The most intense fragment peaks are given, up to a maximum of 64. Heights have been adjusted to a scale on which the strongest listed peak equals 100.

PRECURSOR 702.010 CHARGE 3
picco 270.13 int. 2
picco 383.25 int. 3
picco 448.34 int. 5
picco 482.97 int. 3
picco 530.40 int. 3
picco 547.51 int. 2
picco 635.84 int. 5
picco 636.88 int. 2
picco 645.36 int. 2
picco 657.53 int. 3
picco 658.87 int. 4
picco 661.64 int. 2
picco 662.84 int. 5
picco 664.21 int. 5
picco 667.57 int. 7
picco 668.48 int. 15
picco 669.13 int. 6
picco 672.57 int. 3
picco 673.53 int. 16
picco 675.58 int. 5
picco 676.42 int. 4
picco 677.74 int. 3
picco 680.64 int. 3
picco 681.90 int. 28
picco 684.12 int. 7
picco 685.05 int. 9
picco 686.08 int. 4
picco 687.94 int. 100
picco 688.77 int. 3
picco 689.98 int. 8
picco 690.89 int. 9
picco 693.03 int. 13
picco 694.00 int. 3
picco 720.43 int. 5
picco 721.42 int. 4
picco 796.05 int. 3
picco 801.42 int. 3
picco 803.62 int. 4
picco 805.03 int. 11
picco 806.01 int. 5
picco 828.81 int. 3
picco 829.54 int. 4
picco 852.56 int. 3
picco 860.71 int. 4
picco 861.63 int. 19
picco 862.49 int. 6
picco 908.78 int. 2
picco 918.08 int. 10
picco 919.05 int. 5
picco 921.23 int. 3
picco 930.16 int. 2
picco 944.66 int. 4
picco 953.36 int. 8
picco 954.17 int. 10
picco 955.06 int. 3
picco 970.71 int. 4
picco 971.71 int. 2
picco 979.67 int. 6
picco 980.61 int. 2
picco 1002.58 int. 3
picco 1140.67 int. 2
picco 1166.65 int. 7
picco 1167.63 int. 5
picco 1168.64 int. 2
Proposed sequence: TPALISDYKEYHTDTTVK, carrying a sodium ion in place of a proton (+21.982 Da) at an undetermined site
Probability correct: 0.90
Protein match: DNA topoisomerase 2-beta (TOP2B, Q02880); Observed mass: 2103.008 Da
Matched peaks:
- 861.63: y14++
- 668.48: y17+++
- 693.03: y11++
- 805.03: y13++
- 918.08: y15++
- 953.36: y16++
- 979.67: b17++
- 720.43: b7
- 448.34: y4
- 383.25: b4
- 801.42: y7
- 270.13: b3
- 930.16: b16++
- 1140.67: b10

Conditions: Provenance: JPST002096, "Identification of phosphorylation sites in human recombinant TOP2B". Sample from Homo sapiens. The sample: strain: HEK293 (protein source); material: recombinant deubiquitinated TOP2B protein, gel band; method: nano C18 LC-MS/MS, LTQ-Orbitrap Velos Pro, CID top-10. Enzyme used for proteolysis: trypsin. The data were collected using CID fragmentation. Low-resolution MS/MS; allow 0.5 m/z on fragment masses.